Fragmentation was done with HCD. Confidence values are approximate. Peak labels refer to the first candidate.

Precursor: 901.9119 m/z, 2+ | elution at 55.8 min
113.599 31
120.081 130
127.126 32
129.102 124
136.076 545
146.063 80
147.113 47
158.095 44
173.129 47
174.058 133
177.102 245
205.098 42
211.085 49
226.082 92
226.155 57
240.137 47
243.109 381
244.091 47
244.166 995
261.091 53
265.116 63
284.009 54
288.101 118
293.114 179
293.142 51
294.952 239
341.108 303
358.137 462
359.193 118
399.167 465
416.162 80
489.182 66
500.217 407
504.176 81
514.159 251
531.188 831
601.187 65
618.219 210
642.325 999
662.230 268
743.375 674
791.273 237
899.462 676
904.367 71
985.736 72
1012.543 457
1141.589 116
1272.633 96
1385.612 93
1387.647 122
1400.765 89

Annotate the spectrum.
y1 +K: 147.113
y2 +P: 244.166
y3 +D: 359.193
y5 +PW: 642.325
y6 +T: 743.375
y8 +GV: 899.462
y9 +I: 1012.543
y10 +E: 1141.589
y11 +M: 1272.633
y12 +D: 1387.647
b1 +(+42.01)-M: 174.058
b2 +N: 288.101
b3 +Q: 416.162
b4 +D: 531.188
b5 +M: 662.230
b6 +E: 791.273
y1-H2O: 129.102
y2-H2O: 226.155
b4-NH3: 514.159
a1: 146.063
int. NQ: 243.109
int. QD: 244.091
int. ME: 261.091
int. NQD: 358.137
int. PWD: 399.167
int. TPWD: 500.217
int. QDME: 504.176

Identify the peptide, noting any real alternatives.
(+42.01)-MNQDMEIGVTPWDPK [confident, 99%]

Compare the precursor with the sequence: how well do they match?
Error +4.3 ppm vs. calculated m/z 901.9080.

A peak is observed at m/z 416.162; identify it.
The peak at m/z 416.162 is the ion b3, which here means the first 3 residues (MNQ), charge 1+.